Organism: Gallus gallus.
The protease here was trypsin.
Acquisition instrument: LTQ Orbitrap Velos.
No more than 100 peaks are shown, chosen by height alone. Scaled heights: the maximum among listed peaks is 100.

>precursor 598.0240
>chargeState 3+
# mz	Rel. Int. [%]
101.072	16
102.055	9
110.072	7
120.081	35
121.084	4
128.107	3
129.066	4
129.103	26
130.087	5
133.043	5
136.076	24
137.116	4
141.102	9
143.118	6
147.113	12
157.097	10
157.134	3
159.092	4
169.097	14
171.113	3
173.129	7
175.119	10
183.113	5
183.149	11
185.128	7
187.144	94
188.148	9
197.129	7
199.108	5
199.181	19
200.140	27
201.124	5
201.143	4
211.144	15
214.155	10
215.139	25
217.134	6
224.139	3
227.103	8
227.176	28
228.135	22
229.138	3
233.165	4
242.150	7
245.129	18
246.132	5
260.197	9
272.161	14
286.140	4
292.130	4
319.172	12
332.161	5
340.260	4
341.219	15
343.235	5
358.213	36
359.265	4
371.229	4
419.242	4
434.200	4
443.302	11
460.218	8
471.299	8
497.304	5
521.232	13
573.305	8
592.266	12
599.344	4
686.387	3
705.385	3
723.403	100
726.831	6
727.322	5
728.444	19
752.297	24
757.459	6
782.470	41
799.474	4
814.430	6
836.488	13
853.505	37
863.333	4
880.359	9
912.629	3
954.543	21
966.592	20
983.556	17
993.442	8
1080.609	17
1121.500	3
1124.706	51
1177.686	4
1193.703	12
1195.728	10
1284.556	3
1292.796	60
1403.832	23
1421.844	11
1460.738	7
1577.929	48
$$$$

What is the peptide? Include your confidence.
  TLGVEPAPDGKGVLVVLK, 0.99

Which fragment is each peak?
102.055: E immonium, 129.103: y1-18, 130.087: y1-17, 147.113: y1, 187.144: a2, 188.148: a2 M+1, 197.129: b2-18, 215.139: b2, 260.197: y2, 272.161: b3, 286.140: internal GVE, 343.235: a4, 359.265: y3, 371.229: b4, 912.629: y9, 1124.706: y11, 1292.796: y13, 1403.832: y14-18, 1421.844: y14, 1577.929: y16

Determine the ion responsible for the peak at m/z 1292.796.
The signal at m/z 1292.796 is annotated y13: the last 13 residues (PAPDGKGVLVVLK), charge 1+.

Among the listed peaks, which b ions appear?
b2, b3 and b4.

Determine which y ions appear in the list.
y1, y2, y3, y9, y11, y13, y14 and y16.

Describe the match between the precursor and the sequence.
Using the theoretical m/z of 598.0241, one obtains an error of -0.2 ppm.